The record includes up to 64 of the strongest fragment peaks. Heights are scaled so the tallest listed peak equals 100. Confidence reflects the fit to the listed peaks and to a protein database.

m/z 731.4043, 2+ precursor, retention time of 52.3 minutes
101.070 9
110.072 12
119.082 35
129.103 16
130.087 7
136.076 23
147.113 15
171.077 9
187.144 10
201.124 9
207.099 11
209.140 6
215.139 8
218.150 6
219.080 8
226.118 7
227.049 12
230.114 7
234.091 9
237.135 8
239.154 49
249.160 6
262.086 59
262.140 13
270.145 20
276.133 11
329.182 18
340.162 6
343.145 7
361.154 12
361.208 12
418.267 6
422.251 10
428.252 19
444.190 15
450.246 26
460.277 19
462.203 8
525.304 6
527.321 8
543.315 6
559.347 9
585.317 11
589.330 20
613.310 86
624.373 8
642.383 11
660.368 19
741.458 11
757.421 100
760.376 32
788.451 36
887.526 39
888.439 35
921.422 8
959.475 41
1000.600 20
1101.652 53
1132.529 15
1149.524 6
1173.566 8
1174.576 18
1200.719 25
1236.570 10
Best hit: TC[+57.0215]VTLVTQVVVDK
Est. probability: 99%
Molecular formula: C63H112N16O21S
Error: +2.2 ppm
Matched intensity: 35%
Backbone bonds with an ion: 10 of 12
Order not shown by the fragments: T1-C2, T7-Q8
Labelled peaks:
immonium Q 101.070
y(1)-H2O 129.103
y(1)-NH3 130.087
y(1) 147.113
a(2) 234.091
b(2) 262.086
y(2) 262.140
internal-VTQ 329.182
b(3)-H2O 343.145
b(3) 361.154
y(3) 361.208
internal-VTQV 428.252
b(4)-H2O 444.190
y(4) 460.277
b(4) 462.203
y(5) 559.347
y(7) 788.451
y(8) 887.526
y(9) 1000.600
y(10) 1101.652
y(11) 1200.719

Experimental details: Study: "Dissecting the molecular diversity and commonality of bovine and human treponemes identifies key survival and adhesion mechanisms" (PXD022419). Sample conditions: organism: Treponema phagedenis; material: cell pellet. Protease for the digest: trypsin. The spectra were recorded on Q Exactive.